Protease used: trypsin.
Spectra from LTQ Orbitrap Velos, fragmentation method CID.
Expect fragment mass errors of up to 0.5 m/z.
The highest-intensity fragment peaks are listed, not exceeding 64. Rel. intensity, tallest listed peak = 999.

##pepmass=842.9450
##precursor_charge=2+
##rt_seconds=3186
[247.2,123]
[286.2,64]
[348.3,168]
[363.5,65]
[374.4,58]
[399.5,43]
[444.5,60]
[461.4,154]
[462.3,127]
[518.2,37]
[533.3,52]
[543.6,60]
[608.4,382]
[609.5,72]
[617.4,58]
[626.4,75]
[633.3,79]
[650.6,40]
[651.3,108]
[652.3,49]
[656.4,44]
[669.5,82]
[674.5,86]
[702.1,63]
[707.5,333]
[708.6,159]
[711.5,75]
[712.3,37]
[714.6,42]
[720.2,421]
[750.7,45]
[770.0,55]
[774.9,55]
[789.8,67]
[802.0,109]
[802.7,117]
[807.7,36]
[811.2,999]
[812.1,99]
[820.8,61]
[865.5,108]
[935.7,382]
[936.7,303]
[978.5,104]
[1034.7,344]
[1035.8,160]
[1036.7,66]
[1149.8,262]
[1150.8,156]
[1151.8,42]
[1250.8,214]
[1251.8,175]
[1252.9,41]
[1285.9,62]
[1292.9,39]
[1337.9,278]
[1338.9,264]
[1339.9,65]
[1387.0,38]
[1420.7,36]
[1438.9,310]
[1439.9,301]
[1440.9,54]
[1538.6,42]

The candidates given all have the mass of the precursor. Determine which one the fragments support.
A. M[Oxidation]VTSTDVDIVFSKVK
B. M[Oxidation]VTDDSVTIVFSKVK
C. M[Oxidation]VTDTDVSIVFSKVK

Option A.

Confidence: secure, 99%
Fragment annotation: y3 = 374.4; y4 = 461.4; y5 = 608.4; y6 = 707.5; y8 = 935.7; y9 = 1034.7; y10 = 1149.8; y11 = 1250.8; y12 = 1337.9; y12²⁺ = 669.5; y13 = 1438.9; y13²⁺ = 720.2; b2 = 247.2; b3 = 348.3; b6 = 651.3; b8 = 865.5; b9 = 978.5; y4-NH3 = 444.5; y7-H2O = 802.7; b6-H2O = 633.3; y5+i = 609.5; b6+i = 652.3; y6+i = 708.6; y9+i = 1035.8; y10+i = 1150.8; y11+i = 1251.8; y12+i = 1338.9